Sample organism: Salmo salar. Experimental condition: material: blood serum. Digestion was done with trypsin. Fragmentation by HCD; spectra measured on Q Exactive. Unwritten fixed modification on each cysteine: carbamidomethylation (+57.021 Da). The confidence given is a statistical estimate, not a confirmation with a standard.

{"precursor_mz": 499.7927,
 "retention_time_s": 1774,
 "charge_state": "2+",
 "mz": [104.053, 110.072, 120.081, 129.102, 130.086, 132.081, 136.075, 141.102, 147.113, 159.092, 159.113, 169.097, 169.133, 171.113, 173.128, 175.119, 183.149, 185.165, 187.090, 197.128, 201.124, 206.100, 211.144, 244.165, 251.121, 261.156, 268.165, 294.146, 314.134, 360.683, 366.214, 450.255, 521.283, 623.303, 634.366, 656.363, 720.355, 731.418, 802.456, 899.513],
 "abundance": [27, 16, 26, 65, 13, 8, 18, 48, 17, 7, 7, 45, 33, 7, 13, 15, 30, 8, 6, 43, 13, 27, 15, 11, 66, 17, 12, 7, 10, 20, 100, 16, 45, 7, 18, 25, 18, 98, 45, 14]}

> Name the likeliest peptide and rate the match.
VPAPIAQFR, probability 0.99

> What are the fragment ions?
120.08	Imm-F
141.10	internal-PA-CO
169.10	internal-PA
169.13	a2+
175.12	y1+
183.15	internal-PI-CO
197.13	b2+
211.14	internal-PI
268.17	b3+
366.21	y6++
521.28	y4+
634.37	y5+
731.42	y6+
802.46	y7+
899.51	y8+

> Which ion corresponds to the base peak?
The ion at m/z 366.214 is y6++, corresponding to the last 6 residues (PIAQFR), charge 2+.